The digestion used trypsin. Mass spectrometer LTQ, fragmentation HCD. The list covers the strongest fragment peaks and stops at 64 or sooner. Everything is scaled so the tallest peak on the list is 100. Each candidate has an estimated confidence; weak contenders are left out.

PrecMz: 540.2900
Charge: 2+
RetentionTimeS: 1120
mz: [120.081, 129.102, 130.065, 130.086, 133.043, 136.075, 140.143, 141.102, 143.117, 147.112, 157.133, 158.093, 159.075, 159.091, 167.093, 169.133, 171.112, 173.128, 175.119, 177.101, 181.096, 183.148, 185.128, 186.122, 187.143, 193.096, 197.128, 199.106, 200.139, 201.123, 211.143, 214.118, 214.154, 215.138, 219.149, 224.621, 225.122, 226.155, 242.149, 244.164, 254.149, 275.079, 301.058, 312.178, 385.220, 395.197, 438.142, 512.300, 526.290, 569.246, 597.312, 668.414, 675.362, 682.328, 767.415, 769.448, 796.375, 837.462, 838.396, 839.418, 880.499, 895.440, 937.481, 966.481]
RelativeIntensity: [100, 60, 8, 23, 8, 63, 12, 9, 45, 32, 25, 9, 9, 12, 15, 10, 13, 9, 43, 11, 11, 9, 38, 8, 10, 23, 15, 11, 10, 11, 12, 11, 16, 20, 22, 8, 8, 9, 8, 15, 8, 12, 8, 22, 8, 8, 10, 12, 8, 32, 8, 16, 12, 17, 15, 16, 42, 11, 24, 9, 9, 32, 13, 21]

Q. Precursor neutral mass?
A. The m/z less the proton mass (1.00728), all multiplied by 2, is 1078.565 Da.

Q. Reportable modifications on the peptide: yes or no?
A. Yes, the peptide carries propionamide on C6.

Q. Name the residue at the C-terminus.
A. R = arginine.

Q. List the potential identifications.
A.
#1 IAVNIC(+71.04)YGR (confidence 90%)

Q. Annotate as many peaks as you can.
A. 136.075 is Y immonium, 157.133 is a(2), 158.093 is y(1)-NH3, 175.119 is y(1), 185.128 is b(2), 395.197 is y(3), 569.246 is y(4), 682.328 is y(5), 796.375 is y(6), 895.440 is y(7), 966.481 is y(8)

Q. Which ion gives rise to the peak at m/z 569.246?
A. m/z 569.246 corresponds to y(4), i.e. the last 4 residues (CYGR), charge 1+.

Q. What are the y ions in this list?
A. y1, y3, y4, y5, y6, y7 and y8.

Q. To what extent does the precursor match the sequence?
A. Theoretical m/z = 540.2870, thus error = +5.6 ppm.